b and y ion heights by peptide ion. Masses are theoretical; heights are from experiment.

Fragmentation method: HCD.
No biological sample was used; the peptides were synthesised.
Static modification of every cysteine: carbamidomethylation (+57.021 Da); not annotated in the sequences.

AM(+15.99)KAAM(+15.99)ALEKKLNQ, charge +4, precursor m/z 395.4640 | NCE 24
mz: 147.076 | abundance: 32 | ion: y(1); mz: 209.610 | abundance: 2 | ion: b(4)(2+); mz: 219.080 | abundance: 8 | ion: b(2); mz: 245.128 | abundance: 4 | ion: b(5)(2+); mz: 261.119 | abundance: 6 | ion: y(2);
mz: 315.700 | abundance: 6 | ion: y(5)(2+); mz: 318.646 | abundance: 10 | ion: b(6)(2+); mz: 347.175 | abundance: 3 | ion: b(3); mz: 354.164 | abundance: 16 | ion: b(7)(2+); mz: 364.202 | abundance: 4 | ion: y(9)(3+);
mz: 374.203 | abundance: 2 | ion: y(3); mz: 380.222 | abundance: 8 | ion: y(6)(2+); mz: 402.551 | abundance: 2 | ion: b(11)(3+); mz: 410.706 | abundance: 8 | ion: b(8)(2+); mz: 418.212 | abundance: 6 | ion: b(4);
mz: 436.764 | abundance: 7 | ion: y(7)(2+); mz: 440.246 | abundance: 7 | ion: b(12)(3+); mz: 454.259 | abundance: 41 | ion: y(12)(3+); mz: 472.282 | abundance: 24 | ion: y(8)(2+); mz: 475.228 | abundance: 2 | ion: b(9)(2+);
mz: 478.260 | abundance: 8 | ion: b(13)(3+); mz: 489.249 | abundance: 9 | ion: b(5); mz: 502.298 | abundance: 8 | ion: y(4); mz: 503.271 | abundance: 100 | ion: y(13)(3+); mz: 545.800 | abundance: 14 | ion: y(9)(2+);
mz: 581.318 | abundance: 8 | ion: y(10)(2+); mz: 603.323 | abundance: 3 | ion: b(11)(2+); mz: 616.837 | abundance: 18 | ion: y(11)(2+); mz: 630.393 | abundance: 5 | ion: y(5); mz: 636.284 | abundance: 6 | ion: b(6);
mz: 659.865 | abundance: 5 | ion: b(12)(2+); mz: 680.884 | abundance: 2 | ion: y(12)(2+); mz: 707.321 | abundance: 8 | ion: b(7); mz: 759.436 | abundance: 5 | ion: y(6); mz: 820.406 | abundance: 1 | ion: b(8)

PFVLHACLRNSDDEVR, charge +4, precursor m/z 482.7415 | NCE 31
mz: 175.119 | abundance: 15 | ion: y(1); mz: 245.128 | abundance: 18 | ion: b(2); mz: 274.187 | abundance: 43 | ion: y(2); mz: 297.674 | abundance: 22 | ion: b(5)(2+); mz: 333.192 | abundance: 3 | ion: b(6)(2+);
mz: 344.197 | abundance: 23 | ion: b(3); mz: 403.230 | abundance: 16 | ion: y(3); mz: 457.281 | abundance: 10 | ion: b(4); mz: 470.903 | abundance: 2 | ion: b(12)(3+); mz: 491.228 | abundance: 68 | ion: y(12)(3+);
mz: 495.734 | abundance: 3 | ion: y(8)(2+); mz: 509.245 | abundance: 4 | ion: b(13)(3+); mz: 518.257 | abundance: 17 | ion: y(4); mz: 528.923 | abundance: 34 | ion: y(13)(3+); mz: 552.276 | abundance: 14 | ion: y(9)(2+);
mz: 561.946 | abundance: 28 | ion: y(14)(3+); mz: 594.340 | abundance: 4 | ion: b(5); mz: 610.969 | abundance: 60 | ion: y(15)(3+); mz: 632.291 | abundance: 39 | ion: y(10)(2+); mz: 633.284 | abundance: 14 | ion: y(5);
mz: 667.810 | abundance: 100 | ion: y(11)(2+); mz: 720.316 | abundance: 3 | ion: y(6); mz: 736.339 | abundance: 55 | ion: y(12)(2+); mz: 763.364 | abundance: 3 | ion: b(13)(2+); mz: 792.881 | abundance: 44 | ion: y(13)(2+);
mz: 834.359 | abundance: 3 | ion: y(7); mz: 842.415 | abundance: 2 | ion: y(14)(2+)

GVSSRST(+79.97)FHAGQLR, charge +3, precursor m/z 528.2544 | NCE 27
mz: 157.097 | abundance: 17 | ion: b(2); mz: 175.119 | abundance: 7 | ion: y(1); mz: 244.129 | abundance: 2 | ion: b(3); mz: 288.203 | abundance: 2 | ion: y(2); mz: 341.193 | abundance: 38 | ion: y(6)(2+);
mz: 414.727 | abundance: 32 | ion: y(7)(2+); mz: 416.262 | abundance: 2 | ion: y(3); mz: 473.283 | abundance: 47 | ion: y(4); mz: 487.262 | abundance: 6 | ion: b(5); mz: 520.221 | abundance: 27 | ion: b(9)(2+);
mz: 544.320 | abundance: 91 | ion: y(5); mz: 548.750 | abundance: 3 | ion: y(9)(2+); mz: 555.740 | abundance: 9 | ion: b(10)(2+); mz: 574.294 | abundance: 2 | ion: b(6); mz: 626.801 | abundance: 2 | ion: y(10)(2+);
mz: 648.280 | abundance: 4 | ion: b(12)(2+); mz: 670.317 | abundance: 11 | ion: y(11)(2+); mz: 681.379 | abundance: 8 | ion: y(6); mz: 704.822 | abundance: 6 | ion: b(13)(2+); mz: 713.833 | abundance: 100 | ion: y(12)(2+);
mz: 755.308 | abundance: 5 | ion: b(7); mz: 828.448 | abundance: 3 | ion: y(7); mz: 902.377 | abundance: 4 | ion: b(8)

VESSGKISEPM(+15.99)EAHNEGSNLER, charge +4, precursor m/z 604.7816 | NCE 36
mz: 175.119 | abundance: 33 | ion: y(1); mz: 229.118 | abundance: 53 | ion: b(2); mz: 304.162 | abundance: 8 | ion: y(2); mz: 417.246 | abundance: 8 | ion: y(3); mz: 500.556 | abundance: 7 | ion: y(13)(3+);
mz: 528.247 | abundance: 32 | ion: y(9)(2+); mz: 531.289 | abundance: 10 | ion: y(4); mz: 563.765 | abundance: 12 | ion: y(10)(2+); mz: 618.321 | abundance: 4 | ion: y(5); mz: 628.287 | abundance: 6 | ion: y(11)(2+);
mz: 675.342 | abundance: 51 | ion: y(6); mz: 701.804 | abundance: 10 | ion: y(12)(2+); mz: 730.003 | abundance: 11 | ion: y(20)(3+); mz: 750.331 | abundance: 100 | ion: y(13)(2+); mz: 773.017 | abundance: 6 | ion: y(21)(3+);
mz: 804.385 | abundance: 36 | ion: y(7); mz: 814.852 | abundance: 2 | ion: y(14)(2+); mz: 858.368 | abundance: 31 | ion: y(15)(2+); mz: 914.910 | abundance: 23 | ion: y(16)(2+); mz: 918.428 | abundance: 81 | ion: y(8);
mz: 1055.486 | abundance: 44 | ion: y(9); mz: 1126.524 | abundance: 24 | ion: y(10); mz: 1255.566 | abundance: 11 | ion: y(11)

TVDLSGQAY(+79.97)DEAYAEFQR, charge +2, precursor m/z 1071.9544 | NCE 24
mz: 175.119 | abundance: 36 | ion: y(1); mz: 201.123 | abundance: 21 | ion: b(2); mz: 303.178 | abundance: 12 | ion: y(2); mz: 316.150 | abundance: 64 | ion: b(3); mz: 429.234 | abundance: 18 | ion: b(4);
mz: 450.246 | abundance: 68 | ion: y(3); mz: 516.266 | abundance: 14 | ion: b(5); mz: 579.289 | abundance: 52 | ion: y(4); mz: 650.326 | abundance: 100 | ion: y(5); mz: 701.346 | abundance: 18 | ion: b(7);
mz: 772.384 | abundance: 16 | ion: b(8); mz: 813.389 | abundance: 98 | ion: y(6); mz: 857.841 | abundance: 35 | ion: y(14)(2+); mz: 884.426 | abundance: 49 | ion: y(7); mz: 914.383 | abundance: 60 | ion: y(15)(2+);
mz: 971.896 | abundance: 21 | ion: y(16)(2+); mz: 1128.496 | abundance: 59 | ion: y(9); mz: 1371.525 | abundance: 76 | ion: y(10); mz: 1442.562 | abundance: 82 | ion: y(11); mz: 1627.642 | abundance: 53 | ion: y(13)

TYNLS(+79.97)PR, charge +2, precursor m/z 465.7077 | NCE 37
mz: 175.119 | abundance: 74 | ion: y(1); mz: 265.118 | abundance: 11 | ion: b(2); mz: 272.172 | abundance: 100 | ion: y(2); mz: 666.297 | abundance: 8 | ion: y(5)